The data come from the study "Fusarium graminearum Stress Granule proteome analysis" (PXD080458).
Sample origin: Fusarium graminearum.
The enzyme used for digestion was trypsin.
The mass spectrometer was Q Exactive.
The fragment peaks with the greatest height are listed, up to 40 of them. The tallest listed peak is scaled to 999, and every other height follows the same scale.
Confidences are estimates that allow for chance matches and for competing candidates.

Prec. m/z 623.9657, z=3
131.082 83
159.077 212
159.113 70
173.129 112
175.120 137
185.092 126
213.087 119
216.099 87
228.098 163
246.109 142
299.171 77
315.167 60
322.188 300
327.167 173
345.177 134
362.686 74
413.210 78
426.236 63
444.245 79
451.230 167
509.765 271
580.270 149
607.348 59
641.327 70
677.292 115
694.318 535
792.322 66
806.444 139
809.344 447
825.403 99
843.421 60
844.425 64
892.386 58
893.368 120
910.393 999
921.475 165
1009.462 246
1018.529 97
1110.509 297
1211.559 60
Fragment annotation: 175.120 = y1; 322.188 = y2; 451.230 = y3; 580.270 = y4; 694.318 = y5; 809.344 = y6; 910.393 = y7; 1009.462 = y8; 1110.509 = y9; 1211.559 = y10; 159.077 = b2; 246.109 = b3; 345.177 = b4; 444.245 = b5; 677.292 = y5-NH3; 792.322 = y6-NH3; 892.386 = y7-H2O; 893.368 = y7-NH3; 228.098 = b3-H2O; 327.167 = b4-H2O; 426.236 = b5-H2O; 641.327 = b7-H2O; 843.421 = b9-H2O; 131.082 = a2; 216.099 = int. NT; 315.167 = int. VNT; 844.425 = b9-H2O+i
Top hit: TGSVVNTTTVTDNEEFR
Match probability: 99%
Chemical formula: C77H124N22O32
Monoisotopic mass: 1868.8752 Da
Share of listed intensity explained: 77%
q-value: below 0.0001
Measured neutral mass: 1868.875 Da
Likely co-fragmented peptide: DDPDAQAEFLK (2+), giving 607.348 = y5; 806.444 = y7; 921.475 = y8; 1018.529 = y9